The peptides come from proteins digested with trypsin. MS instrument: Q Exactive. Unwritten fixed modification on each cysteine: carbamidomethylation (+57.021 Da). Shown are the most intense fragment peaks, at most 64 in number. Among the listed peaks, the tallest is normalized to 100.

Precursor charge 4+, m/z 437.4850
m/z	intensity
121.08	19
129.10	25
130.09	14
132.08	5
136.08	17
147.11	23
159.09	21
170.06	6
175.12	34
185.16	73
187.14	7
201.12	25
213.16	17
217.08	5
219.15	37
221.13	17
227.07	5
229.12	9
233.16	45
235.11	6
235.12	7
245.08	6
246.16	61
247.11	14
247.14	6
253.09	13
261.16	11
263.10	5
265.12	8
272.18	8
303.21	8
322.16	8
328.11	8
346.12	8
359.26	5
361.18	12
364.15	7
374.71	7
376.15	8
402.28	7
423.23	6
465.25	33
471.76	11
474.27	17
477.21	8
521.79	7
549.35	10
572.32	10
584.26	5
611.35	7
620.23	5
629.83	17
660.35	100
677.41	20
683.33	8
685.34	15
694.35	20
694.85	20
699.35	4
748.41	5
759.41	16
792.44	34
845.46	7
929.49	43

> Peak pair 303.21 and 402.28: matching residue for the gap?
Gap 99.07: valine (V), residue mass 99.07.

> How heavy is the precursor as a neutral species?
The value is 1745.911 Da, the product of (m/z − 1.00728) and 4.

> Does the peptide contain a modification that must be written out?
None to report.

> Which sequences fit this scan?
LFVEDTIHDQFVKR
Posterior probability: 99%

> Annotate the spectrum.
175.12 = y1 | 233.16 = a2 | 261.16 = b2 | 303.21 = y2 | 328.11 = internal EDT-H2O | 346.12 = internal EDT | 402.28 = y3 | 465.25 = y7(2+) | 521.79 = y8(2+) | 549.35 = y4 | 572.32 = y9(2+) | 629.83 = y10(2+) | 677.41 = y5 | 685.34 = y11-H2O(2+) | 694.35 = y11(2+) | 694.85 = y11(2+) isotope | 792.44 = y6 | 929.49 = y7
Probably mixed in: EYTFDFPPHHDVIK, charge 4, m/z 436.96; its peaks: 147.11 = y1 | 359.26 = y3 | 611.35 = y5 | 748.41 = y6 | 845.46 = y7